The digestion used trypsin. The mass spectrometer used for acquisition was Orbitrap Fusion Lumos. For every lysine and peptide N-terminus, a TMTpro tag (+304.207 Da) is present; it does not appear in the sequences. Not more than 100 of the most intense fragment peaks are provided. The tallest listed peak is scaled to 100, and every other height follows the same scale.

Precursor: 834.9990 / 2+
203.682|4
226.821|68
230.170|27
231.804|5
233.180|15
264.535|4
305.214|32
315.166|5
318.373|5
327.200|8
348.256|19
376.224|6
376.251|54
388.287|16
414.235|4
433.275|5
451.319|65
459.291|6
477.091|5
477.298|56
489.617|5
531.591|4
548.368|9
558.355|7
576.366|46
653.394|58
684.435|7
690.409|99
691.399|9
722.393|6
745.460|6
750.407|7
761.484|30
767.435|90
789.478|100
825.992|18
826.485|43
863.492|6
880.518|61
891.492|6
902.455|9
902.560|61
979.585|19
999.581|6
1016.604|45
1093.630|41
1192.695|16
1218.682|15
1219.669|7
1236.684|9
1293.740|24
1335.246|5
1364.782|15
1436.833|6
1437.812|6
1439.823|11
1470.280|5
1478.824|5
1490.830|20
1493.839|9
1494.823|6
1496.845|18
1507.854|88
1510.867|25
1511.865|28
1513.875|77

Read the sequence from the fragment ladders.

The precursor, m/z 834.9990 with charge state 2+, has neutral mass 1667.983 Da.

y-ion series, C-terminus onward, starting at 19.018 (water plus a proton):
y1 451.319: +432.301 = K(+304.21)
y 653.394: +202.075 = a gap that may be A + M, or C + V, or D + S (this step gives no order)
y 767.435: +114.041 = N
y 880.518: +113.083 = L/I
y 979.585: +99.067 = V
y 1093.630: +114.045 = N
y 1192.695: +99.065 = V
y 1293.740: +101.045 = T
The last y ion falls 375.25 short of MH+, which corresponds to A with the terminal +304.21

b series, reading in from the N-terminus, initial value a proton (1.007):
b1 376.251: +375.244 = A with the terminal +304.21
b2 477.298: +101.047 = T
b3 576.366: +99.068 = V
b4 690.409: +114.043 = N
b5 789.478: +99.069 = V
b6 902.560: +113.082 = L/I
b7 1016.604: +114.044 = N
b 1218.682: +202.078 = a gap that may be A + M, or C + V, or D + S, or T + T (this step gives no order)
Beyond the last b ion, up to the whole peptide (MH+, less water): 432.30 = K(+304.21)

Sequence with mass gaps: ATVNVLN[gap 202.078]K. Read L as L or I.

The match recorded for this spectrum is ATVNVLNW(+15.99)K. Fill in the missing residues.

The gap of 202.078 is W(+15.99), calculated 202.074.
Its calculated mass is 1667.986 Da, and the precursor gives 1667.983.

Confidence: fairly high, 90%
Ion assignments: 789.478: b5 | 690.409: b4 | 767.435: y3 | 451.319: y1 | 880.518: y4 | 902.560: b6 | 653.394: y2 | 477.298: b2 | 376.251: b1 | 576.366: b3 | 1016.604: b7 | 826.485: precursor-NH3++ | 1093.630: y6 | 305.214: intact tag | 761.484: a5 | 1293.740: y8 | 979.585: y5 | 348.256: a1 | 825.992: precursor-H2O++ | 1192.695: y7 | 1218.682: b8 | 548.368: a3 | 327.200: internal NVL | 558.355: b3-H2O | 750.407: y3-NH3 | 459.291: b2-H2O | 999.581: b7-NH3 | 863.492: y4-NH3 | 315.166: internal TVN | 414.235: internal TVNV